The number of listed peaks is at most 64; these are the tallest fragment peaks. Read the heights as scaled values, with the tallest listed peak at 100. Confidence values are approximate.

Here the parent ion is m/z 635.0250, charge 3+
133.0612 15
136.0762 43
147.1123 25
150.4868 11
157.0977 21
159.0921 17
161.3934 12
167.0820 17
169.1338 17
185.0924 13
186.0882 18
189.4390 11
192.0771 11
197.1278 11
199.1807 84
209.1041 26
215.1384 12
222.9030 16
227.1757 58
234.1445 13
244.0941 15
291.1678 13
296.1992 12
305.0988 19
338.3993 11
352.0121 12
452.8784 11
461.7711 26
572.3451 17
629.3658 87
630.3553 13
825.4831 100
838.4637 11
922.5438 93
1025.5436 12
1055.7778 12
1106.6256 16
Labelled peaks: y1 +K at 147.1123 | y2 +S at 234.1445 | y3 +G at 291.1678 | y6 +PAL at 572.3451 | y7 +G at 629.3658 | y9 +PV at 825.4831 | y10 +P at 922.5438 | y10(2+) at 461.7711 | y12 +PS at 1106.6256 | b2 +LI at 227.1757 | a2 at 199.1807 | VG internal at 157.0977 | SP-H2O internal at 167.0820 | PV-CO internal at 169.1338 | SP internal at 185.0924 | GQ internal at 186.0882 | PV internal at 197.1278
Best hit: LIVGAGQASPSPPVGPALGSK (prob. 90%)
Molecular formula: C85H143N23O26 | Bonds covered: 9 of 20 | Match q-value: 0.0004 | Source protein: Large ribosomal subunit protein uL11m (SMACR_01811, A0A8S9A4S6) | Location: 18-38 | Order taken from the database: V3-S9, P10-S11, P13-V14, P16-L18

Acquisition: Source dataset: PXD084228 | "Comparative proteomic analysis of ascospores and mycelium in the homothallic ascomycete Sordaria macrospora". Sample: Sordaria macrospora. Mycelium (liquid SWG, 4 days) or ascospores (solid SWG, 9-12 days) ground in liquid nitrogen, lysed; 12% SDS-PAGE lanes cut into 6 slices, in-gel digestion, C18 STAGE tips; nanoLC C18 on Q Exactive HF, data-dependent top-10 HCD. Recorded for this sample: genotype: wild type; medium: SWG medium. Protease used: trypsin. Instrument and fragmentation method: Q Exactive HF, HCD.